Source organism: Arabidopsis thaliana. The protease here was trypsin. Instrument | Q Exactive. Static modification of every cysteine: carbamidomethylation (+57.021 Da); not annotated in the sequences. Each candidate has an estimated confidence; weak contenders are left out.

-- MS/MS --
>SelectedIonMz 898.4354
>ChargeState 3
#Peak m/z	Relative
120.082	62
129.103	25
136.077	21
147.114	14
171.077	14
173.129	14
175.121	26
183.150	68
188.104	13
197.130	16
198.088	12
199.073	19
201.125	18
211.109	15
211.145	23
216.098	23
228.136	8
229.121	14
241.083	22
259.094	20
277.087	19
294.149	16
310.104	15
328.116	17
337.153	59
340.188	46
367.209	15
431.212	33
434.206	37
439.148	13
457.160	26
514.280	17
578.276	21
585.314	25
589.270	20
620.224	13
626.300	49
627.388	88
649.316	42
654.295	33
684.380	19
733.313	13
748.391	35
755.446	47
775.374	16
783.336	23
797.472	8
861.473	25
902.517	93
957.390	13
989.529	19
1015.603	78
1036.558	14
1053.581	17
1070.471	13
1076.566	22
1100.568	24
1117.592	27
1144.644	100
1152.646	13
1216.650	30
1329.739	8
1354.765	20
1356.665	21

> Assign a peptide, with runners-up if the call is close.
QSEEASIDDLM(ox)ELVQQIVAFHM(ox)K
Confidence: 0.99

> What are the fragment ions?
147.114 y1; 294.149 y2; 431.212 y3; 578.276 y4; 649.316 y5; 748.391 y6; 861.473 y7; 989.529 y8; 1117.592 y9; 1216.650 y10; 1329.739 y11; 216.098 b2; 129.103 y1-H2O; 367.209 y3-CH4SO; 514.280 y4-CH4SO; 585.314 y5-CH4SO; 797.472 y7-CH4SO; 1100.568 y9-NH3; 198.088 b2-H2O; 199.073 b2-NH3; 328.116 b3-NH3; 457.160 b4-NH3; 957.390 b9-H2O; 1070.471 b10-H2O; 188.104 a2; 120.082 imm F

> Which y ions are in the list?
y1, y2, y3, y4, y5, y6, y7, y8, y9, y10 and y11.

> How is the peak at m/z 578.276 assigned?
That peak, m/z 578.276, is y4: the last 4 residues (FHMK), charge 1+.